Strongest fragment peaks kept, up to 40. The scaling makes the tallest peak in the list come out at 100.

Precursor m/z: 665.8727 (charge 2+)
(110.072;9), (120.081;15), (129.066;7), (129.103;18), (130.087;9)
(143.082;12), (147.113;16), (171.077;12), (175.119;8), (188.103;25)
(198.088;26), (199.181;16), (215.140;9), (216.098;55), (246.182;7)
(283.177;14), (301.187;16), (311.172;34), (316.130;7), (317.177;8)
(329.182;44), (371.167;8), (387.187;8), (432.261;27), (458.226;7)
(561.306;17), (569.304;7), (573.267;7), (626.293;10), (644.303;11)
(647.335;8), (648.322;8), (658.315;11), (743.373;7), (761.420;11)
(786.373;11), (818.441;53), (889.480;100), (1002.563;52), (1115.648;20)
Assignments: y(1) (147.113), y(2) (246.182), y(3) (432.261), y(4) (561.306), y(6) (761.420), y(7) (818.441), y(8) (889.480), y(9) (1002.563), y(10) (1115.648), b(2) (216.098), b(3) (329.182), y(1)-H2O (129.103), y(1)-NH3 (130.087), b(2)-H2O (198.088), b(3)-H2O (311.172), a(2) (188.103), a(3) (301.187), int. AG (129.066), int. TL (215.140), int. EW (316.130), int. GSIE (387.187)
Candidates: {"NTLIAGSIEWVK": 0.99}
Chemical formula: C61H99N15O18
Theoretical neutral mass: 1329.7293 Da
Bond coverage: 9 of 11
From protein: Glycosyltransferase family 4 protein (FUT82_06625, A0A0B7GQV9)
Position in protein: 345-356

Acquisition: Recorded for this sample: organism: Treponema phagedenis; material: cell pellet. The protease used was trypsin. Acquisition instrument: Q Exactive.